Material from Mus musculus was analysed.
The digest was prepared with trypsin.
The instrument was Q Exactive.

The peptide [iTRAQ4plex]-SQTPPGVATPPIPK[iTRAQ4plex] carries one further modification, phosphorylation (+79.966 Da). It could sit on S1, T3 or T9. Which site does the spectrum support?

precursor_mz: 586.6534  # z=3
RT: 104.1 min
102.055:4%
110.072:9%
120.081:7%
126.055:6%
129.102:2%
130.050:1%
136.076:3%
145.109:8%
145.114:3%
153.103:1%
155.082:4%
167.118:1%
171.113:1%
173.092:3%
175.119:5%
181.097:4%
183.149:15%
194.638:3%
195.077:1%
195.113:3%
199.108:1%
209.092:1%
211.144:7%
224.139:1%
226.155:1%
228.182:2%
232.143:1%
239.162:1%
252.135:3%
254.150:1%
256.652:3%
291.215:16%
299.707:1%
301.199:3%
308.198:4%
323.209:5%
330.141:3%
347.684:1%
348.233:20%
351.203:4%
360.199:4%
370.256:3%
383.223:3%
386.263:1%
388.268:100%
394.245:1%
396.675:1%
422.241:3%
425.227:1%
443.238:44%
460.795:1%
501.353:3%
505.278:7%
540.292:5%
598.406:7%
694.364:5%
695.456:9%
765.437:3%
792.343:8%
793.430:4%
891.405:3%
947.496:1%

The site is T3, that is, [iTRAQ4plex]-SQT[Phospho]PPGVATPPIPK[iTRAQ4plex]. Putting the modification on T3 matches b1 at 232.143 and b2 at 360.199; putting it on S1 does not. What is seen for b6 at 792.343 and b7 at 891.405 fits T3 and does not fit T9.

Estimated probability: 99%
Annotated peaks: {"291.215": "y1", "388.268": "y2", "194.638": "y2^2", "501.353": "y3", "598.406": "y4", "299.707": "y4^2", "695.456": "y5", "348.233": "y5^2", "232.143": "b1", "360.199": "b2", "792.343": "b6", "891.405": "b7", "370.256": "y2-H2O", "443.238": "b3-H3PO4", "540.292": "b4-H3PO4", "694.364": "b6-H3PO4", "793.430": "b7-H3PO4", "155.082": "int(PG)", "167.118": "int(PP-CO)", "171.113": "int(VA)", "173.092": "int(AT)", "181.097": "int(TP-H2O)", "183.149": "int(PI-CO)", "195.113": "int(PP)", "199.108": "int(TP)", "211.144": "int(PI)", "252.135": "int(PPG)", "254.150": "int(PGV)", "308.198": "int(PPI)", "351.203": "int(PPGV)", "422.241": "int(PPGVA)", "145.109": "tag ion"}